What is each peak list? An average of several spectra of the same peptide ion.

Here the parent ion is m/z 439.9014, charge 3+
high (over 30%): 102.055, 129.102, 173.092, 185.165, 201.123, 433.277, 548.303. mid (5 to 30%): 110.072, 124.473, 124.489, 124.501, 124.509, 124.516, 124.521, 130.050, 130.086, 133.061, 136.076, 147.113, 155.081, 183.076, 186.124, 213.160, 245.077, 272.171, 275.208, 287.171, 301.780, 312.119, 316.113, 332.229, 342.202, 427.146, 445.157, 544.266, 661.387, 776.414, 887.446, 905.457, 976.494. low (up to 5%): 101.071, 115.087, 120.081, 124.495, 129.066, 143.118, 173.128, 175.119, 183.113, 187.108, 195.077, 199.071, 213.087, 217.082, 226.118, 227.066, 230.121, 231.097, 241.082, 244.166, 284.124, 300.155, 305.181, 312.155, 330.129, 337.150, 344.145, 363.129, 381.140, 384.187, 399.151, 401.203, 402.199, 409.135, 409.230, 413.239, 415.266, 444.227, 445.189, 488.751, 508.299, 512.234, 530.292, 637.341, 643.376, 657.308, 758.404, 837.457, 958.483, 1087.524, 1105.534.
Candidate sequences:
1. IVEAEDIDTGKK, probability 0.99
Formula: C56H96N14O22
Calculated monoisotopic mass: 1316.6824 Da
Explained intensity: 63%
Backbone bonds with an ion: 10 of 11
Protein: Aerobic glycerol-3-phosphate dehydrogenase (glpD, P13035)
Species: Escherichia coli
Stretches of unproven order: I1-V2
Explained peaks: 102.055 -> imm. E, 129.102 -> y(1)-H2O, 130.086 -> y(1)-NH3, 147.113 -> y(1), 185.165 -> a(2), 186.124 -> internal GK, 199.071 -> internal DT-H2O, 213.160 -> b(2), 217.082 -> internal DT, 227.066 -> internal ED-H2O, 245.077 -> internal ED, 275.208 -> y(2), 287.171 -> internal TGK, 300.155 -> internal VEA, 312.119 -> internal EAE-H2O, 316.113 -> internal AED, 330.129 -> internal EAE, 332.229 -> y(3), 342.202 -> b(3), 344.145 -> internal DID, 402.199 -> internal DTGK, 413.239 -> b(4), 415.266 -> y(4)-H2O, 433.277 -> y(4), 444.227 -> y(8)-H2O++, 445.157 -> internal EAED, 445.189 -> internal DIDT, 488.751 -> y(9)++, 530.292 -> y(5)-H2O, 544.266 -> y(10)-H2O++, 548.303 -> y(5), 643.376 -> y(6)-H2O, 657.308 -> b(6), 661.387 -> y(6), 758.404 -> y(7)-H2O, 776.414 -> y(7), 887.446 -> y(8)-H2O, 905.457 -> y(8), 958.483 -> y(9)-H2O, 976.494 -> y(9), 1087.524 -> y(10)-H2O, 1105.534 -> y(10)

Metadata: Derived from Escherichia coli. The peptide ions were fragmented by HCD.